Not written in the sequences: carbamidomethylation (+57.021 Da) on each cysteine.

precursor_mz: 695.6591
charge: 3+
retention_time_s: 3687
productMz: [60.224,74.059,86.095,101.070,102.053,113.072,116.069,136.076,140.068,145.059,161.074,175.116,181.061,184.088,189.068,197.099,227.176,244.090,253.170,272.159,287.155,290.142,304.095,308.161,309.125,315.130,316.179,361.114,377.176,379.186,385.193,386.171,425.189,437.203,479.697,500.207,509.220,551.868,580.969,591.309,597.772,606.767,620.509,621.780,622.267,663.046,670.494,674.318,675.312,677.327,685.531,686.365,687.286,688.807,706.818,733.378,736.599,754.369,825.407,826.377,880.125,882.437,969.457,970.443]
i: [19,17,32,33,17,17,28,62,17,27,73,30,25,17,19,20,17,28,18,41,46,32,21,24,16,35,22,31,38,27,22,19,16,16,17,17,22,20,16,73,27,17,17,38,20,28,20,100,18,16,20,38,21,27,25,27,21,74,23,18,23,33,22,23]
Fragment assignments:
mz,ion
175.116,y1 +R
290.142,y2 +D
377.176,y3 +S
591.309,y5 +TL
754.369,y6 +Y
825.407,y7 +A
882.437,y8 +G
969.457,y9 +S
606.767,y11++ +DQ
189.068,b2 +GM
361.114,b4 +GD
674.318,b7 +TLV
287.155,y5-H2O++
597.772,y11-H2O++
970.443,b10-H2O
161.074,a2
145.059,internal-SG
244.090,internal-DQ
304.095,internal-MGD
315.130,internal-QAD
74.059,Imm-T
86.095,Imm-L/I
101.070,Imm-Q
136.076,Imm-Y
Interpretation: GMGDTLVQADQSGAYTLSDR
Certainty: 0.99
Calculated mass: 2083.9480 Da; Matched intensity: 51%; Bonds covered: 12 of 19; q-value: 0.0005; Precursor neutral mass: 2083.955 Da; Order not shown by the fragments: G1-M2, G3-D4, T5-V7, Q8-A9, D10-Q11, T16-L17

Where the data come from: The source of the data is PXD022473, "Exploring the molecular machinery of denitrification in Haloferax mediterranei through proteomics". Sample: Haloferax mediterranei ATCC 33500. Conditions of this sample: strain: R-4 (ATCC 33500); material: membrane fraction (detergent micelles); genotype: wild type; treatment: anaerobic with 50 mM nitrate (denitrifying); time: 6 days anaerobic incubation; medium: 20% salt water with 0.5% yeast extract; extract: Triton X-100 solubilised membrane proteins; method: reversed-phase peptide LC, positive ESI QTOF, Auto MS/MS. Proteins were cut into peptides with trypsin. Precursor fragmentation: CID.